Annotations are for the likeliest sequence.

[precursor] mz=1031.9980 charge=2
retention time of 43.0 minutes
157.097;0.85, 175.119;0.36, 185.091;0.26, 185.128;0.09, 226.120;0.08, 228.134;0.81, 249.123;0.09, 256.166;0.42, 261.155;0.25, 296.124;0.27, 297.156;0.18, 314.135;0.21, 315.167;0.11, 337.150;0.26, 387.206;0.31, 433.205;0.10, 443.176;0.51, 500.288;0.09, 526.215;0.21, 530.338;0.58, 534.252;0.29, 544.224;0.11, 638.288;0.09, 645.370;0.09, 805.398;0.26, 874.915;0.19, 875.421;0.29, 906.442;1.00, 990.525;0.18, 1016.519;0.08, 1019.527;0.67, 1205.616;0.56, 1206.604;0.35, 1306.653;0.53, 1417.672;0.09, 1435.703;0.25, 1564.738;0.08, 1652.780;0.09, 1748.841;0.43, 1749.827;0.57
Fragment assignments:
906.442,y7
157.097,b1
228.134,b2
1019.527,y8
530.338,y4
1205.616,y9
1306.653,y10
443.176,int. PSEE
1748.841,y14
175.119,y1
875.421,y14^2+ isotope
296.124,int. PSE-18
805.398,y6
185.091,int. SP
1435.703,y11
314.135,int. PSE
874.915,y14^2+
297.156,b3-18
315.167,b3
544.224,int. PSEET
1417.672,y11-18
645.370,y5
1564.738,y12
Top hit: [Carbamyl]-LASPSEETWITC[Carbamidomethyl]DNKIR
Conf.: 99%
Molecular formula: C87H139N25O31S; Theoretical neutral mass: 2061.9790 Da; Precursor mass error: +1.2 ppm; Bond coverage: 13 of 16; From protein: Scavenger receptor cysteine-rich type 1 protein M130 (CD163, Q86VB7); Species: Homo sapiens; Order taken from the database: P4-S5, N14-I16

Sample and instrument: Sample: Homo sapiens. Experimental condition: material: lung tissue; clinical group: lung squamous cell carcinoma tumor; method: label-free LC-MS/MS, Q Exactive, basic reversed-phase fractionation; fraction: bRPLC fraction 01. Protease for the digest: trypsin. The experiment used HCD for fragmentation.